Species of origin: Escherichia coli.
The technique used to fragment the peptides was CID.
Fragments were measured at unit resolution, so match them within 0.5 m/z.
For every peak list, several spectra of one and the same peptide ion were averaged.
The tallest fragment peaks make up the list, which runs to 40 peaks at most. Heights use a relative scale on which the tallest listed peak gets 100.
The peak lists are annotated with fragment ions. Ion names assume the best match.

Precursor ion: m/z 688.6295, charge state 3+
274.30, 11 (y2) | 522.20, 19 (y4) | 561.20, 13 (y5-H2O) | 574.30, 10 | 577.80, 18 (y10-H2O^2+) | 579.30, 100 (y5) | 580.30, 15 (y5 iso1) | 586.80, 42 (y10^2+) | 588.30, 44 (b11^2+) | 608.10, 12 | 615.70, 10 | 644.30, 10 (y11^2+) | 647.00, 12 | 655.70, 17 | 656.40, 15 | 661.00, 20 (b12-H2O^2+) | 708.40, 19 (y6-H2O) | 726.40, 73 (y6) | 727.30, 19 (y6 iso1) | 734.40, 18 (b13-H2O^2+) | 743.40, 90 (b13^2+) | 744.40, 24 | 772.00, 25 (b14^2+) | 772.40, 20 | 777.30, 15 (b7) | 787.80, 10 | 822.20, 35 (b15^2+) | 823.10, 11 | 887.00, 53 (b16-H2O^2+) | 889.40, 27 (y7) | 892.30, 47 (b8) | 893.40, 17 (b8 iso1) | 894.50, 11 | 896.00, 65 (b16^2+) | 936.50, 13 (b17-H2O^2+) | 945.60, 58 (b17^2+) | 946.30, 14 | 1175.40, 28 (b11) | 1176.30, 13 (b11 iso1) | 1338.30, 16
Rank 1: HGAC(cam)FGFDPDAYFGTM(ox)VR (99%)
Formula: C92H126N24O27S2 | Theoretical neutral mass: 2062.8666 Da | Explained intensity: 83% | Bond coverage: 9 of 17 | Protein's organism: Escherichia coli | Order not fixed by the main ion series: H1-F7, P9-A11